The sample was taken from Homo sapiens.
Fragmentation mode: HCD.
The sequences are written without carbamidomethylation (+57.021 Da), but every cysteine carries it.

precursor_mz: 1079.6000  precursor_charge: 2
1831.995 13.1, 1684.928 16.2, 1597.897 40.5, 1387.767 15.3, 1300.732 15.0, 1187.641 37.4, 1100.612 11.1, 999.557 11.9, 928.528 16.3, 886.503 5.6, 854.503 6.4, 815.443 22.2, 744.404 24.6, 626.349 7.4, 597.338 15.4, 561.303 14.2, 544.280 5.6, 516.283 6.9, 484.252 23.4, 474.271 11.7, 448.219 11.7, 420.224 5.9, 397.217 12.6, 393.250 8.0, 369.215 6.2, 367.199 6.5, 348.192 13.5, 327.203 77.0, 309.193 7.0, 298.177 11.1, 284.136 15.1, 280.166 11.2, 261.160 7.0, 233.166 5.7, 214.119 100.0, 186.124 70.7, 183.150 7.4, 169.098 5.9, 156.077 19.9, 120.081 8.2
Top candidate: NVIFSPLSISTALAFLSLGAH
Estimated confidence: very strong, 99%
Elemental formula: C101H160N24O28; Theoretical neutral mass: 2157.1834 Da; Explained intensity: 89%; Cleavages seen: 17 of 20; From protein: Alpha-1-antichymotrypsin (SERPINA3, P01011); Taxon: Homo sapiens; Order not shown by the fragments: N1-V2, P6-L7, G19-A20
Peak identities:
120.081 imm(F)
156.077 y1
186.124 a2
214.119 b2
233.166 int(IF-28)
261.160 int(IF)
280.166 int(SPL-18)
284.136 y3
298.177 int(SPL)
309.193 b3-18
327.203 b3
348.192 int(IFS)
397.217 y4
474.271 b4
484.252 y5
544.280 b5-17
561.303 b5
597.338 y6
744.404 y7
815.443 y8
928.528 y9
999.557 y10
1100.612 y11
1187.641 y12
1300.732 y13
1387.767 y14
1597.897 y16
1684.928 y17
1831.995 y18